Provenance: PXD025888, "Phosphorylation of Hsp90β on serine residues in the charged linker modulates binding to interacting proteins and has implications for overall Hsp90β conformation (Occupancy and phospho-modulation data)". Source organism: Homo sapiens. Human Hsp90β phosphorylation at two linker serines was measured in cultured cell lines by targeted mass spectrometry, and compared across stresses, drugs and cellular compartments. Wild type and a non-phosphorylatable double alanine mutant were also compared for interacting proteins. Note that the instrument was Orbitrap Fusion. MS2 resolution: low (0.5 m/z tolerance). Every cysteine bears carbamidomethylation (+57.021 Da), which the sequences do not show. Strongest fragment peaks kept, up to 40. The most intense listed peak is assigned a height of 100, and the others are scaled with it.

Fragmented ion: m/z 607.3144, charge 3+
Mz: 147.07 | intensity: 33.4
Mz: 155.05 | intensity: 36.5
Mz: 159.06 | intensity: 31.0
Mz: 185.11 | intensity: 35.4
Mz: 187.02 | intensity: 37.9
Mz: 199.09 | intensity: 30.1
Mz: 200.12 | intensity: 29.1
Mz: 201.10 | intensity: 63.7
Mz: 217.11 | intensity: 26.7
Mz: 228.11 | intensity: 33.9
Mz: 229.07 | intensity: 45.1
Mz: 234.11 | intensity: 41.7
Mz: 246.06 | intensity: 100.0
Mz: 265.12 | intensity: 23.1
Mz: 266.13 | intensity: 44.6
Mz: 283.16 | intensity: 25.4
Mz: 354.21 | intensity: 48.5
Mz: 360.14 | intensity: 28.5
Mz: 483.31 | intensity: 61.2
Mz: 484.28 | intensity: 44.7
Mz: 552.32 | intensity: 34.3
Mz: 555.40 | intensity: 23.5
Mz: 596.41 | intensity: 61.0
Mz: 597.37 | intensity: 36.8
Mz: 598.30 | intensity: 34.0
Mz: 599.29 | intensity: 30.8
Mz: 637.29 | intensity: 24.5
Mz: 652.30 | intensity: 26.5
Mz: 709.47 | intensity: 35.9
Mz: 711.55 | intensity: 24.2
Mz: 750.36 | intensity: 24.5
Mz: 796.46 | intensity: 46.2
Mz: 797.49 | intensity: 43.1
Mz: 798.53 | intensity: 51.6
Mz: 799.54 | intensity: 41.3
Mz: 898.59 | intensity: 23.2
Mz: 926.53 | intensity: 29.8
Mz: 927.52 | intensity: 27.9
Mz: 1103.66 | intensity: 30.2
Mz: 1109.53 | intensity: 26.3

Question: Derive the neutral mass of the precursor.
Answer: Using (m/z − 1.00728) × 3, the mass is 1818.921 Da.

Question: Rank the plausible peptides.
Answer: MNMNILHQEELIAQK[Label:13C(6)15N(2)]
Assignment confidence: 99%
Not ruled out: none in contention

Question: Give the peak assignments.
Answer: 155.05 y1 | 283.16 y2 | 354.21 y3 | 234.11 y4^2+ | 709.47 y6 | 1103.66 y9 | 552.32 y9^2+ | 246.06 b2 | 265.12 y2-18 | 228.11 b2-18 | 360.14 b3-17

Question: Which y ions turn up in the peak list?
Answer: y1, y2, y3, y4, y6 and y9.